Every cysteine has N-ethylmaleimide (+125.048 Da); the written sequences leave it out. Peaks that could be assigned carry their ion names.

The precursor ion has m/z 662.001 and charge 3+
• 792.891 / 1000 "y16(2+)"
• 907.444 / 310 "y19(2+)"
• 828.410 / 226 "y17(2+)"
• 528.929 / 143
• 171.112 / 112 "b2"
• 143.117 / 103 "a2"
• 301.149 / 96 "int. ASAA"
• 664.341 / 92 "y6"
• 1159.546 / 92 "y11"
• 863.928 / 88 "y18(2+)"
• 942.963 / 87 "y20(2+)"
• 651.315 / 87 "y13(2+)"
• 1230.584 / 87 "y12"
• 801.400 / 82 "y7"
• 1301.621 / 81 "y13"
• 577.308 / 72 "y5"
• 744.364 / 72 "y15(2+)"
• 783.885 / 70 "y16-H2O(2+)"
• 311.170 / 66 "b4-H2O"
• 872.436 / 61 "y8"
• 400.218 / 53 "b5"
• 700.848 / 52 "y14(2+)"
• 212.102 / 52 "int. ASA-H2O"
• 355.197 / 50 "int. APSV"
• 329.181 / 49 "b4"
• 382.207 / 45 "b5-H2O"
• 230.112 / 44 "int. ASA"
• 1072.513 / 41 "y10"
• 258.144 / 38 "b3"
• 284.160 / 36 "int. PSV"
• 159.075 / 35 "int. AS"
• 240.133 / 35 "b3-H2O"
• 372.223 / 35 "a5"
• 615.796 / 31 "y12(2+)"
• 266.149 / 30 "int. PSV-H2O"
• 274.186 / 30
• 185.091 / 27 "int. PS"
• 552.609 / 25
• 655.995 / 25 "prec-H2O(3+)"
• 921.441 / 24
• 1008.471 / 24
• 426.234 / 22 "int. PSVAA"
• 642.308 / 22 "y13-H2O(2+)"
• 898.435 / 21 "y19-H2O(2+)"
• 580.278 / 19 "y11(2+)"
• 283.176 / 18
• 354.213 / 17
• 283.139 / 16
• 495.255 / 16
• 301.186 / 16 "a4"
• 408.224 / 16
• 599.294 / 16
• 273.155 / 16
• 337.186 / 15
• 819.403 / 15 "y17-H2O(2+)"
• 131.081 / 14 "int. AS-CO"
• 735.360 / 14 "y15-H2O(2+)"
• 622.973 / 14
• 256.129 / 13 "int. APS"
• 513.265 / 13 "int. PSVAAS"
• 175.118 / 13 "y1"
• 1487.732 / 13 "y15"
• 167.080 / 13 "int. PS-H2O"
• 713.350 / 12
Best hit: VASAAPSVAASEAAHSPFASR, very high
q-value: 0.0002
From protein: ubiquitinyl hydrolase 1 (FGENESH: predicted gene_1.391, A0A0K3C7S1)
Taxon: Rhodotorula toruloides
Neutral mass: 1982.981 Da

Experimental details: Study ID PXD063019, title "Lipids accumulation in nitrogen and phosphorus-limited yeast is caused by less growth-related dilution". The study covers Yarrowia lipolytica and Rhodotorula toruloides. Conditions of this sample: strain: IFO0880; material: cells; method: label-free data-dependent acquisition, Orbitrap Fusion Lumos. The digest was prepared with trypsin. Fragmentation method: HCD.